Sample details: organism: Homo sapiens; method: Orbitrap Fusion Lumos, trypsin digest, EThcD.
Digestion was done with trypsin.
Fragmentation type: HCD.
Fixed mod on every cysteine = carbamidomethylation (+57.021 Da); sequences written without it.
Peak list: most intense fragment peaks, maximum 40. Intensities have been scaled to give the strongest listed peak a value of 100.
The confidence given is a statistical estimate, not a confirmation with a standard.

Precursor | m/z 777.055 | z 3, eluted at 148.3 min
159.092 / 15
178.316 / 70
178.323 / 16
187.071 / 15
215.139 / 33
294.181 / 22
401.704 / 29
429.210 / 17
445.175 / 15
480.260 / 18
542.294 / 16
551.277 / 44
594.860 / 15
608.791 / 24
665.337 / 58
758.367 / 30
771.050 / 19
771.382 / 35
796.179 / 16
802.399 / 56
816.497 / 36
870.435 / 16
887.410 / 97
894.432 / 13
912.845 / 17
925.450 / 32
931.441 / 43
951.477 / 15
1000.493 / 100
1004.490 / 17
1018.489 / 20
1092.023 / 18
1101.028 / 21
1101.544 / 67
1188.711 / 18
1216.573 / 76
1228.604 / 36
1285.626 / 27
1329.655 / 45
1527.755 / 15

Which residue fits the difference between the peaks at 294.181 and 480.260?
Difference 186.079, in line with tryptophan (W) (residue mass 186.079).

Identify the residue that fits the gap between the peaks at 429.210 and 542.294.
Between the peaks lies a gap of 113.084, matching leucine or isoleucine (L/I), for which the residue mass is 113.084.

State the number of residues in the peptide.
It has 20 residues.

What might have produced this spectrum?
{"KGQDITDEILDGLEHGQWFK": "99%"}

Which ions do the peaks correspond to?
294.181 y_2+ | 480.260 y_3+ | 665.337 y_5+ | 802.399 y_6+ | 401.704 y_6++ | 931.441 y_7+ | 1101.544 y_9+ | 551.277 y_9++ | 1216.573 y_10+ | 608.791 y_10++ | 1329.655 y_11+ | 894.432 y_15++ | 1101.028 y_19++ | 429.210 b_4+ | 542.294 b_5+ | 758.367 b_7+ | 887.410 b_8+ | 1000.493 b_9+ | 1228.604 b_11+ | 1285.626 b_12+ | 1527.755 b_14+ | 925.450 b_17++ | 1018.489 b_18++ | 1092.023 b_19++ | 771.050 precursor-H2O+++ | 771.382 precursor-NH3+++ | 215.139 IT internal | 159.092 Imm-W